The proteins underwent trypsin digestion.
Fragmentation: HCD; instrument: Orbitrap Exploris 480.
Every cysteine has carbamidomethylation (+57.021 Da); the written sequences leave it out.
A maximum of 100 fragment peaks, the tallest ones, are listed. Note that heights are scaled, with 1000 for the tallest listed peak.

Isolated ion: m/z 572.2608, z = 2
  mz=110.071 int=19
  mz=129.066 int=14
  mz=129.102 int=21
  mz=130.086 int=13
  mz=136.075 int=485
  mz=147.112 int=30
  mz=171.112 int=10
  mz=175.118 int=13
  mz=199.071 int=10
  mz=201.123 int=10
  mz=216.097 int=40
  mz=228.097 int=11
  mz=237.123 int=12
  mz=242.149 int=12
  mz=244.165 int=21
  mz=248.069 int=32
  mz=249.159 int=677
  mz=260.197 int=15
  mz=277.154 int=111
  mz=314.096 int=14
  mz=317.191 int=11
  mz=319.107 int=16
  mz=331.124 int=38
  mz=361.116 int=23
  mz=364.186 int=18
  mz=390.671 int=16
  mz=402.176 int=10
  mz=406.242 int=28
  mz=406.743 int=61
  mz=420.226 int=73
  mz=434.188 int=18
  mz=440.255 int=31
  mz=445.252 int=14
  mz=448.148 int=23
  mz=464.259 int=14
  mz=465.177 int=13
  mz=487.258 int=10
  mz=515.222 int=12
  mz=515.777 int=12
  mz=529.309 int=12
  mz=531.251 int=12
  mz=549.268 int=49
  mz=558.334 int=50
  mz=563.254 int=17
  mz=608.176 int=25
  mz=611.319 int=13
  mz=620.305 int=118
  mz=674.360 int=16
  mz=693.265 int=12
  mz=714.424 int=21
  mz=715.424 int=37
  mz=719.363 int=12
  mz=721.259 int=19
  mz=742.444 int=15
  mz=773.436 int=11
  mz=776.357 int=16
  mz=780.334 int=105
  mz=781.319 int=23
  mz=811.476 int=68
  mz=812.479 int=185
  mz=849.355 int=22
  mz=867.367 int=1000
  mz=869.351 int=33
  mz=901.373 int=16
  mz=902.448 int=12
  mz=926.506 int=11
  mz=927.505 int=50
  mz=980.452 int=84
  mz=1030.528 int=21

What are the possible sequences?
YISCAECLK
Chance of being right: 0.99
Other contenders: none close

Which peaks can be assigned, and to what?
129.102 [y1-18]; 130.086 [y1-17]; 136.075 [imm(Y)]; 147.112 [y1]; 201.123 [int IS]; 248.069 [int SC]; 249.159 [a2]; 260.197 [y2]; 277.154 [b2]; 319.107 [int SCA]; 361.116 [int CAE]; 364.186 [b3]; 390.671 [y6^2]; 420.226 [y3]; 434.188 [y7^2]; 448.148 [int SCAE]; 549.268 [y4]; 563.254 [precursor-18^2]; 620.305 [y5]; 780.334 [y6]; 849.355 [y7-18]; 867.367 [y7]; 980.452 [y8]
Probable second peptide in the scan: TNDPGVLQAAR (2+), giving 175.118 [y1]; 216.097 [b2]; 317.191 [y3]; 331.124 [b3]; 445.252 [y4]; 558.334 [y5]; 714.424 [y7]; 811.476 [y8]; 926.506 [y9]